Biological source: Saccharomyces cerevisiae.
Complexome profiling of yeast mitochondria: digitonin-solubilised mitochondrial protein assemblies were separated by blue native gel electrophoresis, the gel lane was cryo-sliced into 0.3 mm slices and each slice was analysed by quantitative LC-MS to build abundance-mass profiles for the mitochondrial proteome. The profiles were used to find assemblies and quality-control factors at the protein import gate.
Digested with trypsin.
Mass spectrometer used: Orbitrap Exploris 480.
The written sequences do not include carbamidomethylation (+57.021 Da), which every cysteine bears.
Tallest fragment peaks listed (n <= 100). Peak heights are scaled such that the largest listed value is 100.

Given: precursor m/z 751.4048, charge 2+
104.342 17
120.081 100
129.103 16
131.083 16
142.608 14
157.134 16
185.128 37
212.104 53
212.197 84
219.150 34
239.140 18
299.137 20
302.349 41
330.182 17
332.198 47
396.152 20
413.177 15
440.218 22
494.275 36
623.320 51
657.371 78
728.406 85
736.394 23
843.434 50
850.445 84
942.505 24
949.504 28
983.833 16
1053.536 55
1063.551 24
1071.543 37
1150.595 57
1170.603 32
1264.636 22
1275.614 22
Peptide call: ALFVT[Formyl]VDAPSLGQR
Estimated probability: 90%
Modifications: formylation on T5 | Elemental formula: C67H108N18O21 | Calculated monoisotopic mass: 1500.7936 Da | Share of listed intensity explained: 43% | Bonds covered: 7 of 13 | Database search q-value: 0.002 | Protein: L-lactate dehydrogenase (cytochrome) (CYB2, P00175) | Protein's organism: Saccharomyces cerevisiae | Measured neutral mass: 1500.795 Da
Fragment annotation:
120.08 Imm-F
157.13 a2
185.13 b2
332.20 b3
657.37 y6
728.41 y7
843.43 y8
942.51 b9
1053.54 y10-H2O
1071.54 y10
1170.60 y11